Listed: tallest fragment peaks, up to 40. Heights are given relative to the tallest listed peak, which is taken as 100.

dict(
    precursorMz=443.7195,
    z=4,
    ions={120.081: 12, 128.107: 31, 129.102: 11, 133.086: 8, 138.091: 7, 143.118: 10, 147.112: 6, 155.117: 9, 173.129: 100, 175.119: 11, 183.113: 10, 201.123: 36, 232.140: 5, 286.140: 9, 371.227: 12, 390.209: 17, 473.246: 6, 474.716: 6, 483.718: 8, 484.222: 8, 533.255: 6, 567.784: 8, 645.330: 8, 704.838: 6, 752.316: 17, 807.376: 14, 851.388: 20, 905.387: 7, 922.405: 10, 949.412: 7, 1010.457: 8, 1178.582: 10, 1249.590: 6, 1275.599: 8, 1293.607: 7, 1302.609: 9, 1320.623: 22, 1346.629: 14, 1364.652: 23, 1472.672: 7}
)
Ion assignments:
175.119: y1+ +R
232.140: y2+ +G
390.209: y4+ +GT
1472.672: y14+
201.123: b2+ +VT
371.227: b4+ +VA
851.388: b8+
473.246: y5-CH4SO+
645.330: y7-CH4SO+
1010.457: y10-CH4SO+
183.113: b2-H2O+
1364.652: b13-H2O+
173.129: a2+
286.140: internal VAD
Ranking: {"VTVADLVDVITAM(+15.99)GTGR with a calcium ion in place of two protons (+37.947 Da); the site is not settled": "tentative, 40%", "another sequence or form": "tentative, 60%"}
Precursor neutral mass: 1770.849 Da

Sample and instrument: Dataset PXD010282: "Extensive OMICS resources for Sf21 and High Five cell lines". Species listed for the study: Spodoptera frugiperda and Trichoplusia ni. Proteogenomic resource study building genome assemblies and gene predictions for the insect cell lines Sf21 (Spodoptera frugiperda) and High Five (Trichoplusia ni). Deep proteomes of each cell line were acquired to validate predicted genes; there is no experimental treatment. Sample conditions: strain: Sf21; material: cells; extract: tryptic peptides, high pH reversed-phase prefractionated; method: MaxQuant Andromeda peak list, HCD FTMS. Proteins were digested with trypsin. Processing: isotope clusters collapsed and converted to charge 1; other peaks left as measured.